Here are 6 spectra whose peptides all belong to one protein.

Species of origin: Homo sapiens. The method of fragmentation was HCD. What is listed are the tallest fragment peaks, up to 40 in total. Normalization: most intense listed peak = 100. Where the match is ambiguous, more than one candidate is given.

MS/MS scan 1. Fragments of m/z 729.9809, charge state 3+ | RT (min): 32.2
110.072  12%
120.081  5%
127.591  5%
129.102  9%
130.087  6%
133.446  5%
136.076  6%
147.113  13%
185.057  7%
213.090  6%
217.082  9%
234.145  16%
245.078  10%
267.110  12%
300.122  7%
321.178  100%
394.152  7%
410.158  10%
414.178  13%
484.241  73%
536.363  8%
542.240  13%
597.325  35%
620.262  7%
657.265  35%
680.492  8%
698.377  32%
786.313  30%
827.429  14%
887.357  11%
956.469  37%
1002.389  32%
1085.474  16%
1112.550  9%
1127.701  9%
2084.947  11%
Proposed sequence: HEFQDETDTEEETLYSSK (99%)
Fragment assignments: 110.072 [H immonium]; 120.081 [F immonium]; 129.102 [y1-H2O]; 130.087 [y1-NH3]; 136.076 [Y immonium]; 147.113 [y1]; 217.082 [int(TD)]; 234.145 [y2]; 245.078 [int(DE)]; 267.110 [b2]; 321.178 [y3]; 414.178 [b3]; 484.241 [y4]; 542.240 [b4]; 597.325 [y5]; 657.265 [b5]; 698.377 [y6]; 786.313 [b6]; 827.429 [y7]; 887.357 [b7]; 956.469 [y8]; 1002.389 [b8]

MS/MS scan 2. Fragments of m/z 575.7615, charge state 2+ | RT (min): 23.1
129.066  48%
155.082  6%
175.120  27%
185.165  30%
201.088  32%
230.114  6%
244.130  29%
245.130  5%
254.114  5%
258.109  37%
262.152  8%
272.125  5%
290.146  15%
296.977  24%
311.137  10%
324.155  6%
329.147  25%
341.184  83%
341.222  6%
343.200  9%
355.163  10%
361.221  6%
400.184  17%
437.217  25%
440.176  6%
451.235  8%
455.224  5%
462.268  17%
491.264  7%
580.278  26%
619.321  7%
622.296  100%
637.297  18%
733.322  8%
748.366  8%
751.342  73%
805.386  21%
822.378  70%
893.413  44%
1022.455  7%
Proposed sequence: GAEAAEGQFDR (99%)
Fragment assignments: 129.066 [b2]; 175.120 [y1]; 201.088 [int(AE)]; 230.114 [a3]; 254.114 [int(AEA-H2O)]; 258.109 [b3]; 272.125 [int(AEA)]; 290.146 [y2]; 311.137 [b4-H2O]; 329.147 [b4]; 400.184 [b5]; 437.217 [y3]; 622.296 [y5]; 733.322 [y6-H2O]; 751.342 [y6]; 822.378 [y7]; 893.413 [y8]; 1022.455 [y9]

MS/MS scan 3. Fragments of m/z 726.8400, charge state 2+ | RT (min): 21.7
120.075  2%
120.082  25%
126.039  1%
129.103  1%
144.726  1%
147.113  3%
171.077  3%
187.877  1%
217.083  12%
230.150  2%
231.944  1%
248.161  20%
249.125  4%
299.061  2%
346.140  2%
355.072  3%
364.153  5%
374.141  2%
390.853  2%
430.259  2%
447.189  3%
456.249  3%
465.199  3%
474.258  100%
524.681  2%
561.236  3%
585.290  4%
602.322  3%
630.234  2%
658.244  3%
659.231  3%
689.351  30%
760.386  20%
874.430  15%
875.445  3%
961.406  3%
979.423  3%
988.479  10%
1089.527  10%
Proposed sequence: TDFTNNASQPETK (90%)
Fragment assignments: 120.082 [F immonium]; 129.103 [y1-H2O]; 147.113 [y1]; 217.083 [b2]; 230.150 [y2-H2O]; 248.161 [y2]; 249.125 [int(FT)]; 346.140 [b3-H2O]; 364.153 [b3]; 447.189 [b4-H2O]; 456.249 [y4-H2O]; 465.199 [b4]; 474.258 [y4]; 561.236 [b5-H2O]; 585.290 [y5-NH3]; 602.322 [y5]; 689.351 [y6]; 760.386 [y7]; 874.430 [y8]; 961.406 [b9-H2O]; 979.423 [b9]; 988.479 [y9]; 1089.527 [y10]

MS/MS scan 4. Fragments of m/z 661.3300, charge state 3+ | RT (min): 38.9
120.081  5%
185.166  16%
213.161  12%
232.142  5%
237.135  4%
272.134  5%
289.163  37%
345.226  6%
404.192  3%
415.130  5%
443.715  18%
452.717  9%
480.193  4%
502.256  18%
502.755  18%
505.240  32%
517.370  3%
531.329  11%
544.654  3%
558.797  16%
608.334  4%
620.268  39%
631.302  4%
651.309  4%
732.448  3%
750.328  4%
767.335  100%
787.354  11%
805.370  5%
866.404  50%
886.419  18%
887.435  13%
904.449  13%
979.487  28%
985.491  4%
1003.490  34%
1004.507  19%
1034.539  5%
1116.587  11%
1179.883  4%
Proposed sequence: VHHDAASSVVIVFDTDNR (99%)
Fragment assignments: 120.081 [F immonium]; 185.166 [int(VI-CO)]; 213.161 [int(VI)]; 237.135 [b2]; 272.134 [y2-NH3]; 289.163 [y2]; 404.192 [y3]; 443.715 [b9-H2O++]; 452.717 [b9++]; 502.256 [b10++]; 502.755 [b10++ 13C]; 505.240 [y4]; 558.797 [b11++]; 608.334 [b12++]; 620.268 [y5]; 631.302 [b6]; 767.335 [y6]; 787.354 [b8-H2O]; 805.370 [b8]; 866.404 [y7]; 886.419 [b9-H2O]; 904.449 [b17++]; 979.487 [y8]; 985.491 [b10-H2O]; 1003.490 [b10]; 1116.587 [b11]

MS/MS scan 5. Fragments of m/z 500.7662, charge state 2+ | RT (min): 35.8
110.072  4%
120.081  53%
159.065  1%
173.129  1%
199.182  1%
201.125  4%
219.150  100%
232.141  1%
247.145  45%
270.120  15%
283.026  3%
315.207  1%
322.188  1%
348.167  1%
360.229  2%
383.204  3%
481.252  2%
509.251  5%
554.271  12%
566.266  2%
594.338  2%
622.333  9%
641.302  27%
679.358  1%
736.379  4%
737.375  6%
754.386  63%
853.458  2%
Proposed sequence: FVLSGNLHGG (99%)
Fragment assignments: 110.072 [H immonium]; 120.081 [F immonium]; 173.129 [int(LS-CO)]; 201.125 [int(LS)]; 219.150 [a2]; 247.145 [b2]; 270.120 [y3]; 360.229 [b3]; 383.204 [y4]; 554.271 [y6]; 641.302 [y7]; 736.379 [y8-H2O]; 754.386 [y8]; 853.458 [y9]

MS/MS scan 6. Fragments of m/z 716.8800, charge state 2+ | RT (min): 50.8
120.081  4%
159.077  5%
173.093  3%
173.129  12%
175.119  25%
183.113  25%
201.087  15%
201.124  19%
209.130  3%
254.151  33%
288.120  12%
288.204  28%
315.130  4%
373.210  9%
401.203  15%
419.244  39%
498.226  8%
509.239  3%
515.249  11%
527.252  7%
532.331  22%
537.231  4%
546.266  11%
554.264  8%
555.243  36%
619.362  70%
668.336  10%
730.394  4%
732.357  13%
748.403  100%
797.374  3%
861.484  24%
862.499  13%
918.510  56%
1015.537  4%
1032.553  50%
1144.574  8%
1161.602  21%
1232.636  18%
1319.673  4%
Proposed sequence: LSAENGLESLMLR (99%)
Fragment assignments: 159.077 [int(SA)]; 173.093 [int(AE-CO)]; 173.129 [a2]; 175.119 [y1]; 183.113 [b2-H2O]; 201.087 [int(AE)]; 201.124 [b2]; 254.151 [b3-H2O]; 288.120 [int(SAE)]; 288.204 [y2]; 315.130 [int(AEN)]; 373.210 [a4]; 401.203 [b4]; 419.244 [y3]; 498.226 [b5-NH3]; 515.249 [b5]; 532.331 [y4]; 554.264 [b6-H2O]; 555.243 [b6-NH3]; 619.362 [y5]; 668.336 [b7-NH3]; 730.394 [y6-H2O]; 748.403 [y6]; 797.374 [b8-NH3]; 861.484 [y7]; 918.510 [y8]; 1015.537 [y9-NH3]; 1032.553 [y9]; 1144.574 [y10-NH3]; 1161.602 [y10]; 1232.636 [y11]; 1319.673 [y12]

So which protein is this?
Carboxypeptidase D (CPD, O75976).

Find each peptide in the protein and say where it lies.
GAEAAEGQFDR (47-57), FVLSGNLHGG (250-259), LSAENGLESLMLR (909-921), TDFTNNASQPETK (1065-1077), VHHDAASSVVIVFDTDNR (1275-1292), HEFQDETDTEEETLYSSK (1362-1379).

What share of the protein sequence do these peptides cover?
83/1380 residues (6%).